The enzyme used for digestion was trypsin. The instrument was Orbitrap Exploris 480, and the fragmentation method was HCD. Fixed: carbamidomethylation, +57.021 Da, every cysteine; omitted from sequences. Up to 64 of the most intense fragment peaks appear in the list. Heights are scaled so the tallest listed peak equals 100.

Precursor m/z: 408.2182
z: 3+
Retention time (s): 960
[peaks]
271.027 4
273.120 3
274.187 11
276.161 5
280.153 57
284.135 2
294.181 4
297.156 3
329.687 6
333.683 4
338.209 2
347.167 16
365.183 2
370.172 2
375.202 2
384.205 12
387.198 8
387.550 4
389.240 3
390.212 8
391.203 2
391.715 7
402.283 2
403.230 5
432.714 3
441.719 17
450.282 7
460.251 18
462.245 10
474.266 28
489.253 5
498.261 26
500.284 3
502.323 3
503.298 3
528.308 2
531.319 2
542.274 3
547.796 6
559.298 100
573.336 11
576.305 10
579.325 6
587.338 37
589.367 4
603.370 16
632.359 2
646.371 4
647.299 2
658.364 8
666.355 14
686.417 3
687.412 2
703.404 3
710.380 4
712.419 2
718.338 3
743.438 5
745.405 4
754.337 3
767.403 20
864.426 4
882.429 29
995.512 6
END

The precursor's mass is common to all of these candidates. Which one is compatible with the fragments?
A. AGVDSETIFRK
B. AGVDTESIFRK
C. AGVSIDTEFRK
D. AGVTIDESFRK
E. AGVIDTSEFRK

E, AGVIDTSEFRK. For the b and y ions, the match counts are 5 for A, 5 for B, 6 for C, 8 for D and 12 for E.

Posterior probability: 99%
Peak annotations: y5²⁺ 333.683 | y6-H2O²⁺ 375.202 | y6²⁺ 384.205 | y7-H2O²⁺ 432.714 | y7²⁺ 441.719 | y3 450.282 | y8-H2O²⁺ 489.253 | y8²⁺ 498.261 | y9²⁺ 547.796 | y10²⁺ 576.305 | y4 579.325 | y5 666.355 | y6 767.403 | y7-H2O 864.426 | y7 882.429 | y8 995.512